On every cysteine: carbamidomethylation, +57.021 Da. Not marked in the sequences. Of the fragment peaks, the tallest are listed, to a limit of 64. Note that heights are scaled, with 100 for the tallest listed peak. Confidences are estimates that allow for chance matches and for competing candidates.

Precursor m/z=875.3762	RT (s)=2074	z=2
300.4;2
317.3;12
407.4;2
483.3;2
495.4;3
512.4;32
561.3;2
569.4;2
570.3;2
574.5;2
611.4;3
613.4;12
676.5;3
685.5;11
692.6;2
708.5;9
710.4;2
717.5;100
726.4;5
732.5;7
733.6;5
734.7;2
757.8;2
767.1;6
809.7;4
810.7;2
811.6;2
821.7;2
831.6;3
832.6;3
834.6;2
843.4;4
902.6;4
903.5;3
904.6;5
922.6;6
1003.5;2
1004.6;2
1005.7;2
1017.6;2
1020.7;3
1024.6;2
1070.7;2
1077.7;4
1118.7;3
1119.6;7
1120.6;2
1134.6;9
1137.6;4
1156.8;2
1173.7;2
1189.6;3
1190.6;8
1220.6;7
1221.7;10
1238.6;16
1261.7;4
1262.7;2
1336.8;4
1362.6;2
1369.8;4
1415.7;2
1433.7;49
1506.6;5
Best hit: CGVPDSGGFM(+15.99)LTPGNPK
Reliability: near certain
Alternatives: none
PTMs: oxidation on M10
Theoretical neutral mass: 1748.7862 Da
Mass error: -27.6 ppm
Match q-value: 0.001
Protein match: Neutrophil collagenase (MMP8, P22894)
Location: 91-107
Observed mass: 1748.738 Da
Order taken from the database: C1-G2, F9-M10, P13-N15, P16-K17
Ion assignments:
mz,ion
512.4,y5
613.4,y6
726.4,y7
1020.7,y9
1077.7,y10
1134.6,y11
1221.7,y12
611.4,y12²⁺
1336.8,y13
1433.7,y14
717.5,y14²⁺
767.1,y15²⁺
317.3,b3
1137.6,b11
1238.6,b12
1506.6,b15
495.4,y5-NH3
708.5,y7-H2O
1003.5,y9-NH3
1119.6,b11-H2O
1220.6,b12-H2O
1120.6,b11-H2O isotope

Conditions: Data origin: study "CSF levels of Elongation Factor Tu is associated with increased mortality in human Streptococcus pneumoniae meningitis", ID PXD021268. The sample analysed here came from Homo sapiens. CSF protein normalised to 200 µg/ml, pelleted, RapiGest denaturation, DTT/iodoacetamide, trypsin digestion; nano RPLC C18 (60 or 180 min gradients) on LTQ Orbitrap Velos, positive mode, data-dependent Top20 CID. Conditions of this sample: material: cerebrospinal fluid; clinical group: pneumococcal meningitis; time: hospital admission, before antibiotics. Digestion was done with trypsin. Fragmentation was done with CID. Fragment tolerance: 0.5 m/z.